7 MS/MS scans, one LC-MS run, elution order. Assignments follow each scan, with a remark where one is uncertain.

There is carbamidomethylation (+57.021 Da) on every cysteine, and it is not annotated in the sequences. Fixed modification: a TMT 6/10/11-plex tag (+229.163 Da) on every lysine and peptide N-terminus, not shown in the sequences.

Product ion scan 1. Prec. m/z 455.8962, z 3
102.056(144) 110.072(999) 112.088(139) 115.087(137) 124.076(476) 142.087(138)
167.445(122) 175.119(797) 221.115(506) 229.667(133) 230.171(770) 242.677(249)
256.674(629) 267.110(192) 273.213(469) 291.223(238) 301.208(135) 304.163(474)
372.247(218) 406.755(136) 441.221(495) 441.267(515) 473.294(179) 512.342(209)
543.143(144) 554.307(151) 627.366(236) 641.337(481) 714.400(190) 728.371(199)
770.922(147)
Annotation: 175.119 (y1 +R), 304.163 (y2 +E), 441.221 (y3 +H), 221.115 (y3(2+)), 554.307 (y4 +L), 641.337 (y5 +S), 728.371 (y6 +S), 301.208 (b1 +A), 372.247 (b2 +A), 441.267 (b3-H3PO4), 627.366 (b5-H3PO4), 714.400 (b6-H3PO4), 273.213 (a1), 267.110 (internal HE), 102.056 (E immonium), 110.072 (H immonium), 112.088 (R-NH3 immonium), 230.171 (intact tag)
Suggested sequence: AAS(ph)VSSLHER
How sure: secure
Competing matches: none found
Formula: C51[13C]4H94N16[15N]O21P; Bonds covered: 8 of 9; Residues whose order the peaks leave open: S3-V4

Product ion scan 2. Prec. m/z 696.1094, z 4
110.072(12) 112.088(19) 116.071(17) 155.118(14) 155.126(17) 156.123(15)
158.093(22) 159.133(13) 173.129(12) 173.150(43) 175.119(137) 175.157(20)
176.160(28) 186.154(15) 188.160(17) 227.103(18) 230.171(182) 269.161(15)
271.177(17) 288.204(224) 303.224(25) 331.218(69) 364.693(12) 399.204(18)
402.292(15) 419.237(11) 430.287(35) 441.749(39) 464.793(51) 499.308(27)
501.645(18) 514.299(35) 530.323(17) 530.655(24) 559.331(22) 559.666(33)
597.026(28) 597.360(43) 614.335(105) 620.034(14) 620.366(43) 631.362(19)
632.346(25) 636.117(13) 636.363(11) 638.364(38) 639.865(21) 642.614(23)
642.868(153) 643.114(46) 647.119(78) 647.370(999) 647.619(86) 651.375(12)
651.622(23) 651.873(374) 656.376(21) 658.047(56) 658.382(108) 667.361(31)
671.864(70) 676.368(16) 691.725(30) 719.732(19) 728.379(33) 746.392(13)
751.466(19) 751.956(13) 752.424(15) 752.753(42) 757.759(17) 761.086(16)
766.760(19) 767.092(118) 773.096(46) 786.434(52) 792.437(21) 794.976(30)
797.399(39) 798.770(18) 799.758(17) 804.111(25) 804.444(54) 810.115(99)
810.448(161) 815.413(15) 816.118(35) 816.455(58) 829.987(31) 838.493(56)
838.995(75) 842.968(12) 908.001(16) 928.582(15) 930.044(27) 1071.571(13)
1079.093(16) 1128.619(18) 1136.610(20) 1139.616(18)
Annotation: 175.119 (y1 +R), 288.204 (y2 +L), 514.299 (y4 +PE), 928.582 (y6 +GK), 464.793 (y6(2+)), 751.466 (y9(2+) +SKE), 794.976 (y10(2+) +S), 530.323 (y10(3+)), 331.218 (b1 +T), 430.287 (b2 +V), 632.346 (b4 +SD), 746.392 (b5 +N), 158.093 (y1-NH3), 271.177 (y2-NH3), 499.308 (b3-H2O), 614.335 (b4-H2O), 728.379 (b5-H2O), 815.413 (b6-H3PO4), 303.224 (a1), 402.292 (a2), 112.088 (R-NH3 immonium), 230.171 (intact tag), 530.655 (y10(3+) M+1)
Suggested sequence: TVSDNS(ph)LS(ph)SSKEGKPELR
How sure: uncertain
Competing matches: TVS(ph)DNS(ph)LSSSKEGKPELR - outside chance; TVS(ph)DNSLS(ph)SSKEGKPELR - outside chance; TVSDNS(ph)LSS(ph)SKEGKPELR - outside chance

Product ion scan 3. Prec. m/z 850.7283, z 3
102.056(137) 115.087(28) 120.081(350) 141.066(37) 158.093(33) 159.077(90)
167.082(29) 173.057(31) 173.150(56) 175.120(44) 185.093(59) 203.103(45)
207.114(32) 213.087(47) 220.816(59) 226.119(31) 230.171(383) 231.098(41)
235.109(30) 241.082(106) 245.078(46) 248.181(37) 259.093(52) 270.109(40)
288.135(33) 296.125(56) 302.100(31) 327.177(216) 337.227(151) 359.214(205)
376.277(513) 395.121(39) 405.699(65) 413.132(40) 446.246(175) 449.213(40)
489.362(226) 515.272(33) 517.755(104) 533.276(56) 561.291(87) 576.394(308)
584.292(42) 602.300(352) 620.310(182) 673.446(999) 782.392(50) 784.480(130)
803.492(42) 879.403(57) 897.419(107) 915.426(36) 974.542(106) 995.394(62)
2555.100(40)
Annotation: 376.277 (y1 +K), 489.362 (y2 +L), 576.394 (y3 +S), 673.446 (y4 +P), 337.227 (y4(2+)), 974.542 (y7 +GDE), 359.214 (b1 +E), 446.246 (b2 +S), 533.276 (b3 +S), 620.310 (b4 +S), 784.480 (y5-H2O), 515.272 (b3-H2O), 602.300 (b4-H2O), 915.426 (b7-H3PO4), 995.394 (b7-H2O), 141.066 (internal GT-H2O), 159.077 (internal GT), 167.082 (internal SP-H2O), 173.057 (internal GD), 185.093 (internal SP), 203.103 (internal TE-CO), 213.087 (internal TE-H2O), 231.098 (internal TE), 241.082 (internal EE-H2O), 245.078 (internal DE), 259.093 (internal EE), 302.100 (internal EGD), 102.056 (E immonium), 120.081 (F immonium), 230.171 (intact tag)
Suggested sequence: ESSSPES(ph)FGTEEGDEPSLK
How sure: uncertain
Competing matches: ESSS(ph)PESFGTEEGDEPSLK - outside chance; ESSSPESFGT(ph)EEGDEPSLK - outside chance

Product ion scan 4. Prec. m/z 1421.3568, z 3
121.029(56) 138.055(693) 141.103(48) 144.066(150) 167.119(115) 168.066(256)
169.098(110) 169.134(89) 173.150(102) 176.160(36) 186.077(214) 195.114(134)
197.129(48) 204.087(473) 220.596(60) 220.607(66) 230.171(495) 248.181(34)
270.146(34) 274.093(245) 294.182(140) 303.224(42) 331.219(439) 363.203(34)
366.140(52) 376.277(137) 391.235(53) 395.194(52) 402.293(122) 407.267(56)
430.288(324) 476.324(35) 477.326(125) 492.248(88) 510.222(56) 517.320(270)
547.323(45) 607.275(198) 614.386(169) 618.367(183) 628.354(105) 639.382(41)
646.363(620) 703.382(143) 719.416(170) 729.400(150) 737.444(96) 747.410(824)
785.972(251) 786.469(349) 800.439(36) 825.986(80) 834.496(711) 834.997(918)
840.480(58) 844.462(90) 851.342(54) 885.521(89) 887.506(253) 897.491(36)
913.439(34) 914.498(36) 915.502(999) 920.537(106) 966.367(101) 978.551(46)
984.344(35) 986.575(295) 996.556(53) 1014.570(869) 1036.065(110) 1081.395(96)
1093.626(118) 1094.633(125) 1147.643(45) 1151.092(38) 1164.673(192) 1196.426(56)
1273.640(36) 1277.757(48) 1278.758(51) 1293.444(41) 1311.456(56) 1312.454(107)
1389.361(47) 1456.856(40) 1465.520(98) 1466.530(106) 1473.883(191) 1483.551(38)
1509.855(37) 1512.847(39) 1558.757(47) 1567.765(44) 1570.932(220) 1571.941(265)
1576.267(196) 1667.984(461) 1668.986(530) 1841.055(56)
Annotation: 376.277 (y1 +K), 477.326 (y2 +T), 614.386 (y3 +H), 840.480 (y5 +PE), 1093.626 (y7 +PR), 547.323 (y7(2+)), 1164.673 (y8 +A), 1277.757 (y9 +I), 639.382 (y9(2+)), 1473.883 (y11 +PV), 737.444 (y11(2+)), 1570.932 (y12 +P), 785.972 (y12(2+)), 1667.984 (y13 +P), 834.496 (y13(2+)), 920.537 (y15(2+) +AT), 331.219 (b1 +T), 430.288 (b2 +V), 517.320 (b3 +S), 646.363 (b4 +E), 747.410 (b5 +T), 844.462 (b6 +P), 915.502 (b7 +A), 1014.570 (b8 +V), 1147.643 (y8-NH3), 1456.856 (y11-NH3), 825.986 (y13-NH3(2+)), 628.354 (b4-H2O), 729.400 (b5-H2O), 897.491 (b7-H2O), 996.556 (b8-H2O), 303.224 (a1), 402.293 (a2), 618.367 (a4), 719.416 (a5), 887.506 (a7), 986.575 (a8), 141.103 (internal PA-CO), 167.119 (internal PP-CO), 169.098 (internal PA), 169.134 (internal VP-CO), 195.114 (internal PP), 197.129 (internal VP), 270.146 (internal TPA), 294.182 (internal VPP), 391.235 (internal PPPV), 407.267 (internal PPVI), 230.171 (intact tag), 786.469 (y12(2+) M+1), 834.997 (y13(2+) M+1), 1094.633 (y7 M+1), 1278.758 (y9 M+1), 1571.941 (y12 M+1), 1668.986 (y13 M+1)
Suggested sequence: TVSETPAVPPVS(ph)EDEDDDDDATPPPVIAPRPEHTK
How sure: secure
Competing matches: none found
Formula: C175[13C]8H288N43[15N]2O69P; Bonds covered: 19 of 34; Residues whose order the peaks leave open: P9-D20, A21-T22, P25-V26, P29-R30, P31-E32

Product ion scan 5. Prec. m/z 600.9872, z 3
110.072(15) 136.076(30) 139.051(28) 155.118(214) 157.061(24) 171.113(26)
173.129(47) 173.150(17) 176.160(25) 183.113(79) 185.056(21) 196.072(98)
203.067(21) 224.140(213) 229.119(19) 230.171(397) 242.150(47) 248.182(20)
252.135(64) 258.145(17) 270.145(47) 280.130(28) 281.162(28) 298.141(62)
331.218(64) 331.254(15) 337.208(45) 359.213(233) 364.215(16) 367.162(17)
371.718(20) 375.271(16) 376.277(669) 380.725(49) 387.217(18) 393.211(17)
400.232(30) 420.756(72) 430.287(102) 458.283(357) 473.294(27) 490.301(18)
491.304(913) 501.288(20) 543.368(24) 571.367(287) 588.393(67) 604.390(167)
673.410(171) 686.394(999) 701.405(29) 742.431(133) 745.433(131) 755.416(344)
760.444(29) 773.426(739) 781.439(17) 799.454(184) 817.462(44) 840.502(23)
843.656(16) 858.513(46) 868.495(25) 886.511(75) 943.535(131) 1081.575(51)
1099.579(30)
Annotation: 376.277 (y1 +K), 491.304 (y2 +D), 604.390 (y3 +L), 359.213 (b1 +E), 458.283 (b2 +V), 571.367 (b3 +L), 686.394 (b4 +D), 773.426 (b5 +S), 886.511 (b6 +L), 943.535 (b7 +G), 473.294 (y2-H2O), 673.410 (y4-H3PO4), 337.208 (y4-H3PO4(2+)), 760.444 (y5-H3PO4), 380.725 (y5-H3PO4(2+)), 817.462 (y6-H3PO4), 755.416 (b5-H2O), 868.495 (b6-H2O), 1099.579 (b9-H3PO4), 331.218 (a1), 430.287 (a2), 543.368 (a3), 745.433 (a5), 858.513 (a6), 171.113 (internal LG), 185.056 (internal DS-H2O), 203.067 (internal DS), 229.119 (internal LD), 258.145 (internal SLG), 230.171 (intact tag)
Suggested sequence: EVLDSLGSS(ph)LDK
How sure: probable
Competing matches: none found
Formula: C69[13C]8H132N15[15N]2O29P; Bonds covered: 10 of 11; Residues whose order the peaks leave open: S8-S9

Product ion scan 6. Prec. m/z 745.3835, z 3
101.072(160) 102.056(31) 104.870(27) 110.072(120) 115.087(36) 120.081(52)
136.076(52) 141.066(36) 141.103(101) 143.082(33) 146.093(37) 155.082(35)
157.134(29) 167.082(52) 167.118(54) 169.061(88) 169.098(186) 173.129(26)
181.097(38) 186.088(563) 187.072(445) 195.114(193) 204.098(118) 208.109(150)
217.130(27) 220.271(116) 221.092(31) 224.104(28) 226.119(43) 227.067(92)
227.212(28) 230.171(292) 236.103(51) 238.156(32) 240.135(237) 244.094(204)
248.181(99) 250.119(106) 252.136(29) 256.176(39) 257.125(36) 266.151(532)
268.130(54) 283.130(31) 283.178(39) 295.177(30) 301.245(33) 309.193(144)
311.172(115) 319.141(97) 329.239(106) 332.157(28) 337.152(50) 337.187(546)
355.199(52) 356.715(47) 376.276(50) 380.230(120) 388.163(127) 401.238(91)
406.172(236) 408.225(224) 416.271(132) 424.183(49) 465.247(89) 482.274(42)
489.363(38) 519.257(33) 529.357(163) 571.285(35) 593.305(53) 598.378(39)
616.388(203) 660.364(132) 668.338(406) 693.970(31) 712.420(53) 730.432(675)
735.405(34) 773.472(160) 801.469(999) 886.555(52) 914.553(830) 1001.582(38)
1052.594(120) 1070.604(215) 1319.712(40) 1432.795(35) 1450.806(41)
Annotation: 204.098 (y2 +QG), 332.157 (y4 +AG), 571.285 (y7 +PAA), 668.338 (y8 +P), 329.239 (b1 +V), 416.271 (b2 +S), 529.357 (b3 +L), 616.388 (b4 +S), 730.432 (b5 +N), 801.469 (b6 +A), 914.553 (b7 +L), 1001.582 (b8 +S), 186.088 (y2-H2O), 187.072 (y2-NH3), 244.094 (y3-NH3), 598.378 (b4-H2O), 712.420 (b5-H2O), 1070.604 (b9-H3PO4), 301.245 (a1), 773.472 (a6), 886.555 (a7), 115.087 (internal AA-CO), 141.103 (internal PA-CO), 143.082 (internal AA), 167.118 (internal PP-CO), 169.098 (internal PA), 195.114 (internal PP), 240.135 (internal PAA), 257.125 (internal AGQ), 266.151 (internal PPA), 311.172 (internal PAAA), 337.187 (internal PPAA), 408.225 (internal PPAAA), 465.247 (internal PPAAAG), 101.072 (Q immonium), 230.171 (intact tag)
Suggested sequence: VSLSNALSS(ph)PTSLPPAAAGQG
How sure: probable
Competing matches: VSLSNALSSPTS(ph)LPPAAAGQG - outside chance
Formula: C90[13C]4H158N24[15N]O35P; Bonds covered: 12 of 20; Residues whose order the peaks leave open: S9-L13, P15-A17, A18-G19, Q20-G21

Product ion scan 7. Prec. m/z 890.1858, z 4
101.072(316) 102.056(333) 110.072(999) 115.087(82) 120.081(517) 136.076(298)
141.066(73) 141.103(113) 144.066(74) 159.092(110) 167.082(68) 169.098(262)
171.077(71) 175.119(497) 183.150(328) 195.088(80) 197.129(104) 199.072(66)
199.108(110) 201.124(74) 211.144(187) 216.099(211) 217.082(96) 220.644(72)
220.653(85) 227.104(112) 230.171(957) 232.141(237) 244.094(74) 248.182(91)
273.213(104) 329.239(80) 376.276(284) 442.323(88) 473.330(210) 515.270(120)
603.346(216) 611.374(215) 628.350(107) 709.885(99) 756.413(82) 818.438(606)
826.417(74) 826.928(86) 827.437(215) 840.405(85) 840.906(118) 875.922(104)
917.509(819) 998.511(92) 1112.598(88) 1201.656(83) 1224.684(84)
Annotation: 175.119 (y1 +R), 603.346 (y5), 818.438 (y7 +SQ), 917.509 (y8 +V), 1201.656 (y11 +NGI), 840.405 (b12(2+)), 875.922 (b13(2+) +A), 515.270 (b3-H3PO4), 628.350 (b4-H3PO4), 756.413 (b5-H3PO4), 998.511 (b7-H3PO4), 1224.684 (b9-H3PO4), 709.885 (b11-H3PO4(2+)), 826.928 (b13-H3PO4(2+)), 195.088 (internal HG), 199.072 (internal SE-H2O), 216.099 (internal SQ), 217.082 (internal SE), 244.094 (internal QD), 101.072 (Q immonium), 102.056 (E immonium), 110.072 (H immonium), 120.081 (F immonium), 136.076 (Y immonium), 230.171 (intact tag), 840.906 (b12(2+) M+1)
Suggested sequence: SES(ph)LQQNLLHGYAFSQDENGIVSQSEVIR
How sure: uncertain
Competing matches: S(ph)ESLQQNLLHGYAFSQDENGIVSQSEVIR - uncertain

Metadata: Source species: Mus musculus. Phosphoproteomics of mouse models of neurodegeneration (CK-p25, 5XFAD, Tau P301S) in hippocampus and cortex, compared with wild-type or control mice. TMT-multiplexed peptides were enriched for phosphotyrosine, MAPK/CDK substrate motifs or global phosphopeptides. Sample conditions: method: TMT labelled, phosphopeptide enrichment, LC-MS/MS. Protein digestion was performed with trypsin. Fragmentation | HCD.